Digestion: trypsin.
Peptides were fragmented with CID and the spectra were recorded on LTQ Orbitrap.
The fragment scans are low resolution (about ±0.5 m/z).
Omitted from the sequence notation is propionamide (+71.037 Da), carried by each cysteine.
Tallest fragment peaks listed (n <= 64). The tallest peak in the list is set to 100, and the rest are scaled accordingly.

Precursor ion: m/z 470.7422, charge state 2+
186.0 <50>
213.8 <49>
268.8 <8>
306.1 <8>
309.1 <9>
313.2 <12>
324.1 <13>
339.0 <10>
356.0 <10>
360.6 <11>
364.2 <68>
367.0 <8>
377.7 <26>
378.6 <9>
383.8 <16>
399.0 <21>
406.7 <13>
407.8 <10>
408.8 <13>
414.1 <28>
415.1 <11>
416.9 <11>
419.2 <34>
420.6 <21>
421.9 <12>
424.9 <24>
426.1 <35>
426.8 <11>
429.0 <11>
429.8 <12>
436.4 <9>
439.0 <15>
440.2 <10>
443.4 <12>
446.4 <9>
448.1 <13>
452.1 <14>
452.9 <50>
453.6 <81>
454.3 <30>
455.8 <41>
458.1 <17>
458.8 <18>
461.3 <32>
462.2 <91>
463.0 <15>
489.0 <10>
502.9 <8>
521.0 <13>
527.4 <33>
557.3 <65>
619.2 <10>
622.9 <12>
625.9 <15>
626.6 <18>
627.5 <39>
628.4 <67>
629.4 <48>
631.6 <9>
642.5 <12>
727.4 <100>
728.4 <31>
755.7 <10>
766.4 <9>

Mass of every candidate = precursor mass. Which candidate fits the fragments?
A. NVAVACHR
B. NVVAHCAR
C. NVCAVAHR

Option B. Counting the matched b and y ions gives 8 for A, 11 for B and 8 for C.

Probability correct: 99%
Fragment ions: y4 at 557.3, y5 at 628.4, y6 at 727.4, y6²⁺ at 364.2, b3 at 313.2, b7 at 766.4, y6 13C at 728.4